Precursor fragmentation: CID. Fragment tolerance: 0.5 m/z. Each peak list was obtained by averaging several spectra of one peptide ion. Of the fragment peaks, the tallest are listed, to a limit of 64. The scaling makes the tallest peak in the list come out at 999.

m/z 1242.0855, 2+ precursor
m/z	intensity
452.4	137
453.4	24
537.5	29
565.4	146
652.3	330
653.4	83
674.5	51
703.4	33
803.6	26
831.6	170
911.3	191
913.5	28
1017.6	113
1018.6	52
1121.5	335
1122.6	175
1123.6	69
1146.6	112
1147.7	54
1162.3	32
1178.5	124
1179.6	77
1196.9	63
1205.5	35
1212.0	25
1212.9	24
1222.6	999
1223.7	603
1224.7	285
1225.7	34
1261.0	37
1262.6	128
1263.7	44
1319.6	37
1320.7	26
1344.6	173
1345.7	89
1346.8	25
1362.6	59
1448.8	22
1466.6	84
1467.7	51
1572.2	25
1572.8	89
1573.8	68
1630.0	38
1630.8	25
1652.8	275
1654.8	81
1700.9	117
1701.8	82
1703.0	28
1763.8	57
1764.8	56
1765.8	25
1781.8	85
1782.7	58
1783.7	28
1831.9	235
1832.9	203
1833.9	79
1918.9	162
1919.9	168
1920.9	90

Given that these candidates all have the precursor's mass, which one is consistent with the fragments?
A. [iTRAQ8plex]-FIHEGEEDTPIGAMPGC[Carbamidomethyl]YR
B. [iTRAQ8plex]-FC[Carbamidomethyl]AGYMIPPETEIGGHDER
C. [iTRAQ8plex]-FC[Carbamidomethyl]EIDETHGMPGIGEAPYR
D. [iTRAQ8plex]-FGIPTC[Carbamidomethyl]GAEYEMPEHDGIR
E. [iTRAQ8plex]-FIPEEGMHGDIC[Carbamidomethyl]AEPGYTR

Option A.

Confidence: secure, 99%
Fragment ions: 452.4: b1; 453.4: b1 iso1; 537.5: a2; 565.4: b2; 652.3: y5; 653.4: y5 iso1; 674.5: a3; 803.6: a4; 831.6: b4; 911.3: y8; 1017.6: b6; 1018.6: b6 iso1; 1121.5: y10; 1122.6: y10 iso1; 1146.6: b7; 1147.7: b7 iso1; 1205.5: y11-NH3; 1222.6: y11; 1223.7: y11 iso1; 1319.6: y12-H2O; 1344.6: b9-H2O; 1345.7: b9-H2O iso1; 1362.6: b9; 1448.8: y13-H2O; 1466.6: y13; 1467.7: y13 iso1; 1572.8: b11; 1573.8: b11 iso1; 1630.0: b12; 1652.8: y15; 1700.9: b13; 1701.8: b13 iso1; 1763.8: y16-H2O; 1781.8: y16; 1782.7: y16 iso1; 1831.9: b14; 1832.9: b14 iso1; 1918.9: y17; 1919.9: y17 iso1